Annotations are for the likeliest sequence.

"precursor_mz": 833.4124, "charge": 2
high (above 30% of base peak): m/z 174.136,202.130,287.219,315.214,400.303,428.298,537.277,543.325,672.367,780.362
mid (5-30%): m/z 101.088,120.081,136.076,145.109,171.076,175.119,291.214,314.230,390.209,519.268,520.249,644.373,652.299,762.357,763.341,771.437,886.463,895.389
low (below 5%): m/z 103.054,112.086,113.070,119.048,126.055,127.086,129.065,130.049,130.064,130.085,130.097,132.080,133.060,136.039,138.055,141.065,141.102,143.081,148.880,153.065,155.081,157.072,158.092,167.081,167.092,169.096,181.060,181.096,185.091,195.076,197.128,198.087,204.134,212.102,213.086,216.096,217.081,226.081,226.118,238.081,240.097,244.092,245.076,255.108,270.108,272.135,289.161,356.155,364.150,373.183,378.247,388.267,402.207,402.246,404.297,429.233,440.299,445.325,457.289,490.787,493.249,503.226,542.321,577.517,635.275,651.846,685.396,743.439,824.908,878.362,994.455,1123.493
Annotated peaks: y1 +R (175.12); y2 +N (289.16); y3 +T (390.21); y4 +F (537.28); y5 +D (652.30); y6 +Q (780.36); y7 +N[+0.9840] (895.39); y8 +V (994.46); y9 +E (1123.49); b1 +[+144.1021]-G (202.13); b2 +L (315.21); b3 +I (428.30); b4 +D (543.33); b5 +E (672.37); b6 +V (771.44); b7 +N[+0.9840] (886.46); y1-NH3 (158.09); y2-NH3 (272.14); y3-NH3 (373.18); y4-H2O (519.27); y4-NH3 (520.25); y5-NH3 (635.28); y6-H2O (762.36); y6-NH3 (763.34); y7-NH3 (878.36); a1 (174.14); a2 (287.22); a3 (400.30); a5 (644.37); a6 (743.44); internal TN-H2O (198.09); internal TN (216.10); internal DE-CO (217.08); internal N[+0.9840]Q (244.09); internal DE (245.08); internal DFT (364.15); R-NH3 immonium (112.09); F immonium (120.08); whole tag (145.11)
Best match: [+144.1021]-GLIDEVN[+0.9840]QDFTNR [99%]
Modifications: an iTRAQ 4-plex tag on the N-terminus and deamidation on N7
Formula: C68[13C]3H112N19[15N]O26
Theoretical neutral mass: 1664.8128 Da
Share of listed intensity explained: 81%
Bonds covered: 12 of 12
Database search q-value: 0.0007
Species: Homo sapiens

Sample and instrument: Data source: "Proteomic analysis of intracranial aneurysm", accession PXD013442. The biological material was derived from Homo sapiens. Pooled tissue disrupted in liquid nitrogen, lysed in 0.5% SDS/100 mM TEAB, BCA assay; serum pooled and depleted with MARS-14 column; iTRAQ labelling; LC-MS/MS on LTQ Orbitrap. Conditions of this sample: material: brain vessel tissue; groups in itraq mix: control and three intracranial aneurysm subgroups (pooled). Digestion of the proteins employed trypsin. Acquisition: HCD on LTQ Orbitrap.